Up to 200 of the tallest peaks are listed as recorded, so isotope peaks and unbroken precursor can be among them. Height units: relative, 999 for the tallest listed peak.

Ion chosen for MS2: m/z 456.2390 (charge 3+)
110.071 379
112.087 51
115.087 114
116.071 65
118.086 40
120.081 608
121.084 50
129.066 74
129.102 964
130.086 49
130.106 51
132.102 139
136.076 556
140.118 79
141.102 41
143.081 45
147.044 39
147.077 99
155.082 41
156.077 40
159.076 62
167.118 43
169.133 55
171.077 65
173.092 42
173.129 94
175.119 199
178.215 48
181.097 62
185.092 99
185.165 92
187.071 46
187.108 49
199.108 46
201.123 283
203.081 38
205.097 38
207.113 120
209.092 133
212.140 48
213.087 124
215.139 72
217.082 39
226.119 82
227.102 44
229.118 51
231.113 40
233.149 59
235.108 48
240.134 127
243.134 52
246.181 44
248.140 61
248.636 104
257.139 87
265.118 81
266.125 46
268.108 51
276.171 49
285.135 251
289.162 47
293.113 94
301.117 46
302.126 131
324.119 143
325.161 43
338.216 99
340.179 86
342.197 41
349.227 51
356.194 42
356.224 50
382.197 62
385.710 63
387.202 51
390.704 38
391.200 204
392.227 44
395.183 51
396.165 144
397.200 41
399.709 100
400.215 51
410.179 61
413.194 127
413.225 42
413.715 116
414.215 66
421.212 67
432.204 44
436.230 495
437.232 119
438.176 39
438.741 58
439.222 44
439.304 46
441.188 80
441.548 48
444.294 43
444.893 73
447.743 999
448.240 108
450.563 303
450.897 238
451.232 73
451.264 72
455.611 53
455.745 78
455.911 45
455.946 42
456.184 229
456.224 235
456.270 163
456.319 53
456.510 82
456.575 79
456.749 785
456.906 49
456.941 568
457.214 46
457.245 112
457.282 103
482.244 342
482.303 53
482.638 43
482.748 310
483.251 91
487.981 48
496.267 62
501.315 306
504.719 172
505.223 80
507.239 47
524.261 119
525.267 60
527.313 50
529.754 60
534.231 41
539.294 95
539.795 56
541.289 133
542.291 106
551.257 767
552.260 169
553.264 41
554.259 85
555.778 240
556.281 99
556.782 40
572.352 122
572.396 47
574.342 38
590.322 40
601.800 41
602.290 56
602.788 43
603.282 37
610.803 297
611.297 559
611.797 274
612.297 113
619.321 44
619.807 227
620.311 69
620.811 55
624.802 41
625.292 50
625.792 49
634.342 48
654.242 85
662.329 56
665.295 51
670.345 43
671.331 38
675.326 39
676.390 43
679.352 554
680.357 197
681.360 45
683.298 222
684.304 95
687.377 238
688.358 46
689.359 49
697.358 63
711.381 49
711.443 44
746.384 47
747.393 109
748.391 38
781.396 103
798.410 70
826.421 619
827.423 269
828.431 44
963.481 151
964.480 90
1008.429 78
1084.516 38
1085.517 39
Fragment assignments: [(110.071, "immonium H"), (112.087, "immonium R-NH3"), (120.081, "b2-H2O 2+"), (175.119, "y1"), (240.134, "b2-NH3"), (257.139, "int. FH-CO"), (276.171, "int. FK"), (285.135, "int. FH"), (289.162, "y2"), (340.179, "y5 2+"), (387.202, "b3-NH3"), (391.200, "int. FKD"), (413.194, "int. QFH"), (413.715, "y6 2+"), (414.215, "y6 2+ 13C"), (432.204, "int. FHF"), (436.230, "y3"), (437.232, "y3 13C"), (450.563, "parent-NH3 3+"), (450.897, "parent-NH3 3+ 13C"), (451.232, "parent-NH3 3+ 13C2"), (482.244, "y7 2+"), (482.748, "y7 2+ 13C"), (483.251, "y7 2+ 13C2"), (524.261, "b4-NH3"), (525.267, "b4-NH3 13C"), (534.231, "y4-NH3"), (541.289, "b4"), (551.257, "y4"), (552.260, "y4 13C"), (553.264, "y4 13C2"), (555.778, "y8 2+"), (556.281, "y8 2+ 13C"), (556.782, "y8 2+ 13C2"), (610.803, "y9-H2O 2+"), (611.297, "y9-NH3 2+"), (611.797, "y9-NH3 2+ 13C"), (612.297, "y9-NH3 2+ 13C2"), (619.807, "y9 2+"), (620.311, "y9 2+ 13C"), (620.811, "y9 2+ 13C2"), (662.329, "y5-NH3"), (670.345, "b5-H2O"), (671.331, "b5-NH3"), (679.352, "y5"), (680.357, "y5 13C"), (681.360, "y5 13C2"), (688.358, "b5"), (826.421, "y6"), (827.423, "y6 13C"), (828.431, "y6 13C2"), (963.481, "y7"), (964.480, "y7 13C")]
Candidate: KQFHFKDFNR (confidence 99%)
Calculated monoisotopic mass: 1365.6942 Da
Explained intensity: 41%
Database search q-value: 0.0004
Source protein: Pterin-4-alpha-carbinolamine dehydratase (PCBD1, P61457)
Protein positions: 36-45
Protein's organism: Homo sapiens
Neutral mass: 1365.695 Da
Residues whose order the peaks leave open: none

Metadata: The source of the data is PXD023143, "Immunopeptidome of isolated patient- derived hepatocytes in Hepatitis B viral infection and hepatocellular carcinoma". Species of origin: Homo sapiens. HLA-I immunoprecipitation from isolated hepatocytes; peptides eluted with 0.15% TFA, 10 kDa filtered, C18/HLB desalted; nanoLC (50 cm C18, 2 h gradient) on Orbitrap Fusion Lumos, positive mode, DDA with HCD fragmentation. Peptides analyzed as is, no protease digest. Data were collected with HCD fragmentation on Orbitrap Fusion Lumos.